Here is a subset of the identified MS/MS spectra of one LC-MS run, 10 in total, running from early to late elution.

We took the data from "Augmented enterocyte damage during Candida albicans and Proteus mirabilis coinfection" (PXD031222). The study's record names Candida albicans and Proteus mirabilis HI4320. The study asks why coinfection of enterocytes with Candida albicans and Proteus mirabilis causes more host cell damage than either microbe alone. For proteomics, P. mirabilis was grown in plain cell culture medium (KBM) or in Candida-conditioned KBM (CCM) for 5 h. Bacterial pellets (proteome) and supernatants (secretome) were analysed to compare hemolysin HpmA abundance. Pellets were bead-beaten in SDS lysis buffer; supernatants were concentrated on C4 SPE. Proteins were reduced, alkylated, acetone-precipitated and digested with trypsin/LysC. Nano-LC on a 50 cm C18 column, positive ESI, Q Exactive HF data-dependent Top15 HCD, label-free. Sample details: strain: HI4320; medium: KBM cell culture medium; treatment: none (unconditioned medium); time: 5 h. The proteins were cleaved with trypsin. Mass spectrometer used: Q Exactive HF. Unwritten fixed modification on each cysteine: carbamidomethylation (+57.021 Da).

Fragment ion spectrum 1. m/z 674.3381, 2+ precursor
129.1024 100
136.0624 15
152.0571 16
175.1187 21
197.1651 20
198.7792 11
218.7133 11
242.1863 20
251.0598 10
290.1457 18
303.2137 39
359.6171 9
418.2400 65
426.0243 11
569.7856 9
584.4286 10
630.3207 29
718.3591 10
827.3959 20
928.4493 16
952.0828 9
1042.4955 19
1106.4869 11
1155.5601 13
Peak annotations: 303.2137 -> y(2), 418.2400 -> y(3), 630.3207 -> y(5), 1106.4869 -> y(9), 242.1863 -> b(2), 718.3591 -> b(6), 129.1024 -> y(1)-18, 827.3959 -> y(7)-64, 928.4493 -> y(8)-64, 1042.4955 -> y(9)-64
Top hit: KLNTM[Oxidation]NPDDRK
Est. probability: 90%
Formula: C54H94N18O20S
Calculated mass: 1346.6612 Da
Precursor error: +0.3 ppm
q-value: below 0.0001
Neutral mass: 1346.662 Da

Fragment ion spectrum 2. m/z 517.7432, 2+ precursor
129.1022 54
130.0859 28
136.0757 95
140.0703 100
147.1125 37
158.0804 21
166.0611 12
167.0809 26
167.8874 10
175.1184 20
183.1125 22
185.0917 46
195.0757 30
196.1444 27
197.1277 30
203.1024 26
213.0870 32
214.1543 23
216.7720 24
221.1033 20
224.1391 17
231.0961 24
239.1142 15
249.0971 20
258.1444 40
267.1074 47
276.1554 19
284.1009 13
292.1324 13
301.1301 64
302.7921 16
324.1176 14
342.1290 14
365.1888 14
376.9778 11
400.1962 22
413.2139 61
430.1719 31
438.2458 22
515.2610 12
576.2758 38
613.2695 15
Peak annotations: 147.1125 -> y(1), 276.1554 -> y(2), 413.2139 -> y(3), 576.2758 -> y(4), 231.0961 -> b(2), 129.1022 -> y(1)-18, 130.0859 -> y(1)-17, 258.1444 -> y(2)-18, 213.0870 -> b(2)-18, 342.1290 -> b(3)-18, 203.1024 -> a(2), 400.1962 -> int(VYH), 430.1719 -> int(YHE), 136.0757 -> immonium Y
Top hit: ETEVYHEK
Est. probability: 98%
Formula: C45H67N11O17
Calculated mass: 1033.4716 Da
Precursor error: +0.2 ppm
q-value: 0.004
Neutral mass: 1033.472 Da

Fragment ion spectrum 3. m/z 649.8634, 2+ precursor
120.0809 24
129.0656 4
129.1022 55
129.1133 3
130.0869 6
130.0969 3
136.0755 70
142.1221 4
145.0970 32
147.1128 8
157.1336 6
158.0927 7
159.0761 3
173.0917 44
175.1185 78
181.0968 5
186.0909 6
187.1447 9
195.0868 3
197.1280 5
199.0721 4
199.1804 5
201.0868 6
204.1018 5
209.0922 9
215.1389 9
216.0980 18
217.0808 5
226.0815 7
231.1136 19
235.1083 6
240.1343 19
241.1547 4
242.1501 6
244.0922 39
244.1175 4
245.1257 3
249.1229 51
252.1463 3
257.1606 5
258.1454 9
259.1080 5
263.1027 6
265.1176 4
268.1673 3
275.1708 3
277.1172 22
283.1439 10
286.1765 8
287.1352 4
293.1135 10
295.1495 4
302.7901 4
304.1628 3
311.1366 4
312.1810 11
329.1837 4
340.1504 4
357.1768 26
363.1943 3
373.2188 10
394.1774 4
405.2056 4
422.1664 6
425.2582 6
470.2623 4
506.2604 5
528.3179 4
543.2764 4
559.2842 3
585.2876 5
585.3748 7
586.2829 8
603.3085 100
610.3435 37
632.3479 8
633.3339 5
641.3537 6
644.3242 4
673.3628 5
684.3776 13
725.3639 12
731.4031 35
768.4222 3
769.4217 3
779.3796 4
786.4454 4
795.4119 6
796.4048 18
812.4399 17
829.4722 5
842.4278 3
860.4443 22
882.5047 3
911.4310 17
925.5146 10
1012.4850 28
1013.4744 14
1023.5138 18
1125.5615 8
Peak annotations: 175.1185 -> y(1), 373.2188 -> y(3), 528.3179 -> y(9)(2+), 244.0922 -> b(2), 357.1768 -> b(3), 470.2623 -> b(4), 158.0927 -> y(1)-17, 684.3776 -> y(6)-17, 812.4399 -> y(7)-17, 925.5146 -> y(8)-17, 226.0815 -> b(2)-18, 340.1504 -> b(3)-17, 216.0980 -> a(2), 329.1837 -> a(3), 641.3537 -> p-17(2+), 129.1133 -> immonium R
Top hit: NELIQATRPTR
Est. probability: 98%
Formula: C54H95N19O18
Calculated mass: 1297.7102 Da
Precursor error: +1.5 ppm
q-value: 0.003
Neutral mass: 1297.712 Da
Apparently also in the isolation window: EFYEKPTTER, charge 2, m/z 650.31; its peaks: 277.1172 -> b(2), 304.1628 -> y(2), 405.2056 -> y(3), 603.3085 -> y(5), 731.4031 -> y(6), 860.4443 -> y(7), 1023.5138 -> y(8)

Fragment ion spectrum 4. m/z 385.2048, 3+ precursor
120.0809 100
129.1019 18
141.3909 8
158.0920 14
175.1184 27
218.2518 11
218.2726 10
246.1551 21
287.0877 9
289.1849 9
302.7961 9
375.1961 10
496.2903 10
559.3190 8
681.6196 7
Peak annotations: 175.1184 -> y(1), 246.1551 -> y(2), 375.1961 -> y(3), 158.0920 -> y(1)-17, 120.0809 -> immonium F
Top hit: KNIEFFEAR
Est. probability: 90%
Formula: C53H80N14O15
Calculated mass: 1152.5928 Da
Precursor error: -0.2 ppm
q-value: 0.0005
Neutral mass: 1152.593 Da

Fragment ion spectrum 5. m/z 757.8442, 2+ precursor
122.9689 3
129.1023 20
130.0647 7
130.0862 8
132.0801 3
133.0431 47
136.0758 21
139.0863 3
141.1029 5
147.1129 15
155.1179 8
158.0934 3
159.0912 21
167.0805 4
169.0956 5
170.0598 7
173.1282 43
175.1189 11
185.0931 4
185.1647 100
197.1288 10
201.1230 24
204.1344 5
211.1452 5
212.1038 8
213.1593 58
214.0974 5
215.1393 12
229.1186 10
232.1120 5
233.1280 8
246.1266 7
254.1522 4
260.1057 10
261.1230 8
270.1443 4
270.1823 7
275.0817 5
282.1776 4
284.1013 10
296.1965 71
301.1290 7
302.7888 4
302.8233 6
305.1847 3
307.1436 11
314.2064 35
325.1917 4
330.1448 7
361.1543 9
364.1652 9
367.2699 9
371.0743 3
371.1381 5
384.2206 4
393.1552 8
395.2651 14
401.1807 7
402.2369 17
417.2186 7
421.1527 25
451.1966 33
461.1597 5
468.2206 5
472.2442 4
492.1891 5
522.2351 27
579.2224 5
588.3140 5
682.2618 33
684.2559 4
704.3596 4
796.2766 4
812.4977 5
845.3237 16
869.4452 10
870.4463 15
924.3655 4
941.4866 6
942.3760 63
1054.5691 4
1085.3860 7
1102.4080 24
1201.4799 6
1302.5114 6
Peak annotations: 147.1129 -> y(1), 307.1436 -> y(2), 364.1652 -> y(3), 451.1966 -> y(4), 522.2351 -> y(5), 682.2618 -> y(6), 845.3237 -> y(7), 942.3760 -> y(8), 1102.4080 -> y(9), 1201.4799 -> y(10), 1302.5114 -> y(11), 213.1593 -> b(2), 314.2064 -> b(3), 129.1023 -> y(1)-18, 130.0862 -> y(1)-17, 924.3655 -> y(8)-18, 1085.3860 -> y(9)-17, 296.1965 -> b(3)-18, 395.2651 -> b(4)-18, 185.1647 -> a(2), 173.1282 -> int(TV-28), 197.1288 -> int(IT-18), 201.1230 -> int(TV), 215.1393 -> int(IT), 232.1120 -> int(VC-28), 233.1280 -> int(PY-28), 260.1057 -> int(VC), 261.1230 -> int(PY), 361.1543 -> int(TVC), 421.1527 -> int(CPY), 492.1891 -> int(PYCA), 579.2224 -> int(PYCAS), 133.0431 -> immonium C(cam), 136.0758 -> immonium Y
Top hit: VITVCPYCASGCK
Est. probability: 99%
Formula: C63H103N17O20S3
Calculated mass: 1513.6727 Da
Precursor error: +0.7 ppm
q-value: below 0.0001
Neutral mass: 1513.674 Da

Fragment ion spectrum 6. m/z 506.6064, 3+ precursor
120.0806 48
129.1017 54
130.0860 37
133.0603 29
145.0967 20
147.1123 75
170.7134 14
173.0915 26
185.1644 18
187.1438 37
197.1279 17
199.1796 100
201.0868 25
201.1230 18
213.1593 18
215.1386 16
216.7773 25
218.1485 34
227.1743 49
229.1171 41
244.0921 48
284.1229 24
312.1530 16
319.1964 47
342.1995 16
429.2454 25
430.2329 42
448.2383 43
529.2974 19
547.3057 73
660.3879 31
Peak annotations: 147.1123 -> y(1), 218.1485 -> y(2), 319.1964 -> y(3), 448.2383 -> y(4), 547.3057 -> y(5), 660.3879 -> y(6), 227.1743 -> b(2), 342.1995 -> b(3), 129.1017 -> y(1)-18, 130.0860 -> y(1)-17, 201.1230 -> y(2)-17, 529.2974 -> y(5)-18, 199.1796 -> a(2), 145.0967 -> int(TA-28), 173.0915 -> int(TA), 185.1644 -> int(IV-28), 201.0868 -> int(AE), 213.1593 -> int(IV), 229.1171 -> int(ID), 244.0921 -> int(DQ)
Top hit: LIDQSTAEIVETAK
Est. probability: 99%
Formula: C65H112N16O25
Calculated mass: 1516.7985 Da
Precursor error: -0.7 ppm
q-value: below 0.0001
Neutral mass: 1516.797 Da

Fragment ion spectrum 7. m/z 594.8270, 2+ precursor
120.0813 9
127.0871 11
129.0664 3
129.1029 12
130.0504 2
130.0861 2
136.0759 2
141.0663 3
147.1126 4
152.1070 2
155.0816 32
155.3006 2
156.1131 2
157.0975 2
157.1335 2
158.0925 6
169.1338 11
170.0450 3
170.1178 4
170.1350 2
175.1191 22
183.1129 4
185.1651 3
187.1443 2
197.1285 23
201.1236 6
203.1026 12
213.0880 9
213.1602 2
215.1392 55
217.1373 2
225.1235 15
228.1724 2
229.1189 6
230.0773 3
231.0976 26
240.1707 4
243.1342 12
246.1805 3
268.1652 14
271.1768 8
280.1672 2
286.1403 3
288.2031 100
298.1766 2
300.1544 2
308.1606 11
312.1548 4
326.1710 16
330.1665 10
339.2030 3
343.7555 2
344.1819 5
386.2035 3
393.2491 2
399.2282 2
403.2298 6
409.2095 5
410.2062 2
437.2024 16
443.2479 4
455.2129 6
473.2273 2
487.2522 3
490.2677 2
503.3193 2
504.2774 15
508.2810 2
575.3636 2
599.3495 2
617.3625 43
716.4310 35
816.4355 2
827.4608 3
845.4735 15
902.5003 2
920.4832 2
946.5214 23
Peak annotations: 175.1191 -> y(1), 288.2031 -> y(2), 403.2298 -> y(3), 504.2774 -> y(4), 617.3625 -> y(5), 716.4310 -> y(6), 845.4735 -> y(7), 946.5214 -> y(8), 243.1342 -> b(2), 344.1819 -> b(3), 473.2273 -> b(4), 158.0925 -> y(1)-17, 271.1768 -> y(2)-17, 386.2035 -> y(3)-17, 487.2522 -> y(4)-17, 599.3495 -> y(5)-18, 827.4608 -> y(7)-18, 225.1235 -> b(2)-18, 326.1710 -> b(3)-18, 455.2129 -> b(4)-18, 215.1392 -> a(2), 185.1651 -> int(VI-28), 201.1236 -> int(EV-28), 203.1026 -> int(TE-28), 213.0880 -> int(TE-18), 213.1602 -> int(VI), 229.1189 -> int(EV), 231.0976 -> int(TE), 312.1548 -> int(TEV-18), 330.1665 -> int(TEV), 443.2479 -> int(LTEV)
Top hit: ELTEVITDLR
Est. probability: 99%
Formula: C51H89N13O19
Calculated mass: 1187.6398 Da
Precursor error: -0.3 ppm
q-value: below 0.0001
Neutral mass: 1187.639 Da

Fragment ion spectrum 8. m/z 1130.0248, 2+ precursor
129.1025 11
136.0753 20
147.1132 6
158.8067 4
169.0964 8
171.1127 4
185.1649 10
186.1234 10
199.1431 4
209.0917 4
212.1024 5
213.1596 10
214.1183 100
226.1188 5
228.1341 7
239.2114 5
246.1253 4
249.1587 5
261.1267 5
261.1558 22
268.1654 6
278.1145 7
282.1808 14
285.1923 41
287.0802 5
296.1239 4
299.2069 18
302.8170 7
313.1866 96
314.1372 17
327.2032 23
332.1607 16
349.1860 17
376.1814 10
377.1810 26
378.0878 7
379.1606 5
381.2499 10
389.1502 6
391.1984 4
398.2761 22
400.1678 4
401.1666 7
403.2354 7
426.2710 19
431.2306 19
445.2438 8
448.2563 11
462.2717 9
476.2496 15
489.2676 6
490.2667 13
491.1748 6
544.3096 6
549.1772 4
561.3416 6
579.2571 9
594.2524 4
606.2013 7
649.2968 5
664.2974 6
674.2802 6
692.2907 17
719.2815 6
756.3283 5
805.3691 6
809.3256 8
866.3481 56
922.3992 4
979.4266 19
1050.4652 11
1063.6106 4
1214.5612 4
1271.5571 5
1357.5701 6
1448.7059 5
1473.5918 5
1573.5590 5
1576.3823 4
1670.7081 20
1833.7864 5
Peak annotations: 147.1132 -> y(1), 261.1558 -> y(2), 376.1814 -> y(3), 489.2676 -> y(4), 649.2968 -> y(5), 809.3256 -> y(6), 866.3481 -> y(7), 979.4266 -> y(8), 1050.4652 -> y(9), 1357.5701 -> y(12), 1670.7081 -> y(15), 1833.7864 -> y(16), 214.1183 -> b(3), 313.1866 -> b(4), 426.2710 -> b(5), 129.1025 -> y(1)-18, 186.1234 -> a(3), 285.1923 -> a(4), 398.2761 -> a(5), 171.1127 -> int(IG), 185.1649 -> int(VI-28), 199.1431 -> int(VV), 213.1596 -> int(VI), 378.0878 -> int(GCC), 379.1606 -> int(SGYA), 389.1502 -> int(CLD), 401.1666 -> int(PTDS), 491.1748 -> int(IGCC), 549.1772 -> int(CCLD), 136.0753 -> immonium Y
Top hit: GGVVIYPTDSGYAIGCCLDNK
Est. probability: 99%
Formula: C97H151N25O33S2
Calculated mass: 2258.0348 Da
Precursor error: +0.1 ppm
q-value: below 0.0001
Neutral mass: 2258.035 Da

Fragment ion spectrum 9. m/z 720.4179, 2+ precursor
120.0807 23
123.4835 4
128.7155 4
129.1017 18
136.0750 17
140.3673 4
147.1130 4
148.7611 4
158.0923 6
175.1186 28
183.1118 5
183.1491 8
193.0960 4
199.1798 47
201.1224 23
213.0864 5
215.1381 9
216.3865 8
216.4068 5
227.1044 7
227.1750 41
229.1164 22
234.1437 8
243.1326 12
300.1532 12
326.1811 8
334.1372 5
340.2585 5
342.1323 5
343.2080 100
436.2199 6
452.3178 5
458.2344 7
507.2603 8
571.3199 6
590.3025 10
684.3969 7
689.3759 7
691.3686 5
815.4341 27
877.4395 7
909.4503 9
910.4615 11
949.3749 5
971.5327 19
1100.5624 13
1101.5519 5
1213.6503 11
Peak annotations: 175.1186 -> y(1), 343.2080 -> y(3), 458.2344 -> y(4), 571.3199 -> y(5), 684.3969 -> y(6), 815.4341 -> y(7), 971.5327 -> y(9), 1213.6503 -> y(11), 227.1750 -> b(2), 340.2585 -> b(3), 158.0923 -> y(1)-17, 326.1811 -> y(3)-17, 199.1798 -> a(2), 213.0864 -> int(DP), 215.1381 -> int(LE-28), 243.1326 -> int(LE)
Top hit: LLLEGVMLLDPAR
Est. probability: 99%
Formula: C65H114N16O18S
Calculated mass: 1438.8218 Da
Precursor error: -0.4 ppm
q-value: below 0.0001
Neutral mass: 1438.821 Da
Apparently also in the isolation window: VEADFAAEVAAMSK, charge 2, m/z 719.85; its peaks: 147.1130 -> y(1), 229.1164 -> b(2), 234.1437 -> y(2), 300.1532 -> b(3), 436.2199 -> y(4), 507.2603 -> y(5), 877.4395 -> y(9)

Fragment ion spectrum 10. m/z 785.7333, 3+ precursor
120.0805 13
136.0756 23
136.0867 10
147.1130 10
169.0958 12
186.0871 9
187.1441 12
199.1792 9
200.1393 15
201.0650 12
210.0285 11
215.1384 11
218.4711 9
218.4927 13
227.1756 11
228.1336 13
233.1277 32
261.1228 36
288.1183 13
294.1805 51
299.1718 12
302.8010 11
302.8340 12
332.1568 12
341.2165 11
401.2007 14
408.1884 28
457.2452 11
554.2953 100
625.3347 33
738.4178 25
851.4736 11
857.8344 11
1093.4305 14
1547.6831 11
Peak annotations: 147.1130 -> y(1), 294.1805 -> y(2), 457.2452 -> y(3), 554.2953 -> y(4), 625.3347 -> y(5), 738.4178 -> y(6), 215.1384 -> b(2), 401.2007 -> b(4), 1093.4305 -> b(10), 187.1441 -> a(2), 169.0958 -> int(AP), 186.0871 -> int(AN), 199.1792 -> int(LL-28), 200.1393 -> int(NI-28), 227.1756 -> int(LL), 228.1336 -> int(NI), 233.1277 -> int(PY-28), 261.1228 -> int(PY), 288.1183 -> int(TDA), 299.1718 -> int(ANI), 332.1568 -> int(APY), 341.2165 -> int(NLL), 408.1884 -> int(PYF), 120.0805 -> immonium F, 136.0756 -> immonium Y
Top hit: ITDAYNDDANIANLLLAPYFK
Est. probability: 90%
Formula: C108H163N25O34
Calculated mass: 2354.1794 Da
Precursor error: -0.6 ppm
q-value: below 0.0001
Neutral mass: 2354.178 Da